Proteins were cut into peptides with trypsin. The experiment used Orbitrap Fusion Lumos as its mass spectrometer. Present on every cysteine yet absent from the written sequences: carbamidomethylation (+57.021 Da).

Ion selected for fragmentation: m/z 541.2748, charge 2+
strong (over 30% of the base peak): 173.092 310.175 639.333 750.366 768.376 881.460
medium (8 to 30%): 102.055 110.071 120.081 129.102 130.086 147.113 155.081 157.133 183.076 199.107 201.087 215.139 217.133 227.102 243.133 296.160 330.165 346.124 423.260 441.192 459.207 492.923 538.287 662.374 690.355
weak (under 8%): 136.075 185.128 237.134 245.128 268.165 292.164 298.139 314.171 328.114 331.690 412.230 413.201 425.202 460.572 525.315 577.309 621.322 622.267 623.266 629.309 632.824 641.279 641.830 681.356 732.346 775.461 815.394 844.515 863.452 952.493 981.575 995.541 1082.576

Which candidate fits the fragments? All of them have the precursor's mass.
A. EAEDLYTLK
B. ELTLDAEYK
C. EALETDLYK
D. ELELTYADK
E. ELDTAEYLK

Answer C: EALETDLYK.

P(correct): 99%
Fragment assignments:
147.113 y(1)
310.175 y(2)
423.260 y(3)
538.287 y(4)
639.333 y(5)
768.376 y(6)
881.460 y(7)
952.493 y(8)
201.087 b(2)
314.171 b(3)
129.102 y(1)-18
130.086 y(1)-17
292.164 y(2)-18
621.322 y(5)-18
750.366 y(6)-18
863.452 y(7)-18
183.076 b(2)-18
296.160 b(3)-18
425.202 b(4)-18
641.279 b(6)-18
102.055 a(1)
173.092 a(2)
157.133 int AL-28
185.128 int AL
215.139 int LE-28
243.133 int LE
328.114 int ETD-18
330.165 int TDL
346.124 int ETD
459.207 int LETD
136.075 immonium Y